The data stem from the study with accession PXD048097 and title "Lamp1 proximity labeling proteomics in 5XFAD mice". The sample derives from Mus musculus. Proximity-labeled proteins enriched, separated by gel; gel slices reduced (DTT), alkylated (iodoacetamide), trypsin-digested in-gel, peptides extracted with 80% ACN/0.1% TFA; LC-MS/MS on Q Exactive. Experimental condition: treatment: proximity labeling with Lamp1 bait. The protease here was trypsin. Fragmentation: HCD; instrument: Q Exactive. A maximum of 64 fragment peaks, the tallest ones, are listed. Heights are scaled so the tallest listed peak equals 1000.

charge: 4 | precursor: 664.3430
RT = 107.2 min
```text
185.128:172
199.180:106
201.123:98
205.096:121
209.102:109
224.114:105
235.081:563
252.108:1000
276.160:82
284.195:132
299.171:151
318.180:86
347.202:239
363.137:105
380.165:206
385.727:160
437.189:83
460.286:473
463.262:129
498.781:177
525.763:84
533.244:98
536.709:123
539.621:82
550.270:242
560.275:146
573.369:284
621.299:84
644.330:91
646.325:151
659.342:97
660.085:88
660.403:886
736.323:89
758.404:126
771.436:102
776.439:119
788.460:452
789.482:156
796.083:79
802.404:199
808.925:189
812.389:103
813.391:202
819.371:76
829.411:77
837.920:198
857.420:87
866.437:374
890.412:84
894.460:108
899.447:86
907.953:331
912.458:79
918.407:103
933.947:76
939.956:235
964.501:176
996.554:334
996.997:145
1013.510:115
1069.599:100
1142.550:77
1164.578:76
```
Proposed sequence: NHQGLLLM[+15.9949]DTTFRDAHQSLLATR (firm)
Modified residues: oxidation on M8; Formula: C113H184N36O36S; Calculated monoisotopic mass: 2653.3395 Da; Share of listed intensity explained: 70%; Bonds covered: 15 of 22; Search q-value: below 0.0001
Ion assignments: {"185.13": "int(LA)", "201.12": "int(SL)", "209.10": "int(AH)", "224.11": "a2", "235.08": "b2-NH3", "252.11": "b2", "284.20": "int(GLL)", "299.17": "int(QGL)", "347.20": "y3", "363.14": "b3-NH3", "380.17": "b3", "385.73": "y7-H2O(2+)", "437.19": "b4", "460.29": "y4", "463.26": "y8(2+)", "498.78": "y9(2+)", "533.24": "b5-NH3", "539.62": "y14(3+)", "550.27": "b5", "573.37": "y5", "646.33": "b6-NH3", "660.09": "parent-NH3(4+)", "660.40": "y6", "758.40": "y13(2+)", "771.44": "y7-NH3", "776.44": "b7", "788.46": "y7", "808.93": "y14(2+)", "866.44": "y15(2+)", "907.95": "y16-CH4SO(2+)", "933.95": "b16(2+)", "939.96": "y16(2+)", "996.55": "y9"}